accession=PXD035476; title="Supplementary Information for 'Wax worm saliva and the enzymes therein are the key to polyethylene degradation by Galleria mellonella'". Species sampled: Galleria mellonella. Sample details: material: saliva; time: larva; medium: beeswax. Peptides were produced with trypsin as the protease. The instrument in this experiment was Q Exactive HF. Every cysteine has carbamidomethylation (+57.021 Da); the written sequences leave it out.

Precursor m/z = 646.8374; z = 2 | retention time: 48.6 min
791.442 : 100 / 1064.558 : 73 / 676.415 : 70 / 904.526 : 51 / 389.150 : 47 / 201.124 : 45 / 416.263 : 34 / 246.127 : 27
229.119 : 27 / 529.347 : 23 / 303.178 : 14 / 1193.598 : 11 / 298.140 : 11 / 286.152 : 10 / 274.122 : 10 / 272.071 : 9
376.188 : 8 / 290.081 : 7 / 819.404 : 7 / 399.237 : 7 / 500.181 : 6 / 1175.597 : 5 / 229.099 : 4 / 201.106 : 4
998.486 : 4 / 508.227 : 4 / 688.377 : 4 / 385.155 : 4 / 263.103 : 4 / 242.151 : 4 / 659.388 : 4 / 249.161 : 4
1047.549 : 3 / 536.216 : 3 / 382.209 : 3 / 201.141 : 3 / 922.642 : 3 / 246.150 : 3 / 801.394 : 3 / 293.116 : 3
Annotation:
- y2, 303.178
- y3, 416.263
- y4, 529.347
- y5, 676.415
- y6, 791.442
- y7, 904.526
- y8, 1064.558
- y9, 1193.598
- b2, 229.119
- b3, 389.150
- y2-NH3, 286.152
- y3-NH3, 399.237
- y5-NH3, 659.388
- y9-H2O, 1175.597
- a2, 201.124
- internal-LQ, 242.151
- internal-CL-CO, 246.127
- internal-DF, 263.103
- internal-EC-H2O, 272.071
- internal-CL, 274.122
- internal-EC, 290.081
- internal-LDF, 376.188
- internal-CLDF, 536.216
Suggested sequence: VECLDFILQR - 99%
Theoretical neutral mass: 1291.6595 Da | Explained intensity: 89% | Protein match: Transferrin (LOC113509694, Q6UQ29) | Position in protein: 57-66 | Organism: Galleria mellonella